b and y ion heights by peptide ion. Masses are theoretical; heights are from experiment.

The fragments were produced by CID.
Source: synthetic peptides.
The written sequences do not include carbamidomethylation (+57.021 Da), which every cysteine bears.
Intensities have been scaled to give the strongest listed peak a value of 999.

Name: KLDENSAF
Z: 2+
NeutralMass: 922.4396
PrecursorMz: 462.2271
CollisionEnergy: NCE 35
peak_list:
- {mass: 758.368, ab: 999, ion: "b7"}
- {mass: 682.268, ab: 420, ion: "y6"}
- {mass: 166.086, ab: 360, ion: "y1"}
- {mass: 379.688, ab: 100, ion: "b7++"}
- {mass: 687.331, ab: 80, ion: "b6"}
- {mass: 237.123, ab: 30, ion: "y2"}
- {mass: 438.198, ab: 30, ion: "y4"}
- {mass: 357.213, ab: 20, ion: "b3"}
- {mass: 486.256, ab: 20, ion: "b4"}
- {mass: 567.241, ab: 20, ion: "y5"}
- {mass: 600.299, ab: 20, ion: "b5"}
- {mass: 242.186, ab: 10, ion: "b2"}
- {mass: 324.155, ab: 10, ion: "y3"}
- {mass: 344.169, ab: 10, ion: "b6++"}

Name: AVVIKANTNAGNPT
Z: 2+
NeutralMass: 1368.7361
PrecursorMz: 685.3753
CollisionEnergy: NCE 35
peak_list:
- {mass: 1153.632, ab: 999, ion: "b12"}
- {mass: 625.846, ab: 426, ion: "b13++"}
- {mass: 217.118, ab: 293, ion: "y2"}
- {mass: 600.323, ab: 253, ion: "y12++"}
- {mass: 550.788, ab: 240, ion: "y11++"}
- {mass: 577.320, ab: 213, ion: "b12++"}
- {mass: 582.397, ab: 186, ion: "b6"}
- {mass: 859.390, ab: 160, ion: "y9"}
- {mass: 911.531, ab: 146, ion: "b9"}
- {mass: 982.568, ab: 146, ion: "b10"}
- {mass: 696.440, ab: 133, ion: "b7"}
- {mass: 383.265, ab: 120, ion: "b4"}
- {mass: 987.485, ab: 120, ion: "y10"}
- {mass: 459.220, ab: 107, ion: "y5"}
- {mass: 573.263, ab: 107, ion: "y6"}
- {mass: 649.857, ab: 107, ion: "y13++"}
- {mass: 456.269, ab: 93, ion: "b9++"}
- {mass: 674.310, ab: 93, ion: "y7"}
- {mass: 788.353, ab: 93, ion: "y8"}
- {mass: 797.488, ab: 93, ion: "b8"}
- {mass: 1100.569, ab: 93, ion: "y11"}
- {mass: 270.181, ab: 80, ion: "b3"}
- {mass: 1039.589, ab: 80, ion: "b11"}
- {mass: 511.360, ab: 67, ion: "b5"}
- {mass: 388.183, ab: 40, ion: "y4"}
- {mass: 520.298, ab: 40, ion: "b11++"}
- {mass: 331.161, ab: 27, ion: "y3"}
- {mass: 1199.638, ab: 13, ion: "y12"}

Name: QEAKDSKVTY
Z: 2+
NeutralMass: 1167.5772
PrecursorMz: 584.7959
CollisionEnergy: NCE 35
peak_list:
- {mass: 494.259, ab: 999, ion: "b9++"}
- {mass: 283.129, ab: 379, ion: "y2"}
- {mass: 911.483, ab: 212, ion: "y8"}
- {mass: 456.245, ab: 197, ion: "y8++"}
- {mass: 712.351, ab: 197, ion: "y6"}
- {mass: 597.324, ab: 182, ion: "y5"}
- {mass: 443.735, ab: 136, ion: "b8++"}
- {mass: 520.767, ab: 136, ion: "y9++"}
- {mass: 572.267, ab: 121, ion: "b5"}
- {mass: 886.463, ab: 121, ion: "b8"}
- {mass: 987.511, ab: 121, ion: "b9"}
- {mass: 840.446, ab: 106, ion: "y7"}
- {mass: 258.108, ab: 91, ion: "b2"}
- {mass: 329.146, ab: 91, ion: "b3"}
- {mass: 182.081, ab: 76, ion: "y1"}
- {mass: 457.241, ab: 76, ion: "b4"}
- {mass: 787.394, ab: 76, ion: "b7"}
- {mass: 420.727, ab: 61, ion: "y7++"}
- {mass: 510.292, ab: 61, ion: "y4"}
- {mass: 1040.526, ab: 61, ion: "y9"}
- {mass: 382.197, ab: 45, ion: "y3"}
- {mass: 356.679, ab: 15, ion: "y6++"}
- {mass: 659.299, ab: 15, ion: "b6"}

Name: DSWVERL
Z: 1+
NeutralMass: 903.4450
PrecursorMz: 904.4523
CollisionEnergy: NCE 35
peak_list:
- {mass: 789.425, ab: 999, ion: "y6"}
- {mass: 773.358, ab: 150, ion: "b6"}
- {mass: 702.393, ab: 40, ion: "y5"}
- {mass: 288.203, ab: 30, ion: "y2"}
- {mass: 389.146, ab: 20, ion: "b3"}
- {mass: 488.214, ab: 20, ion: "b4"}
- {mass: 617.257, ab: 10, ion: "b5"}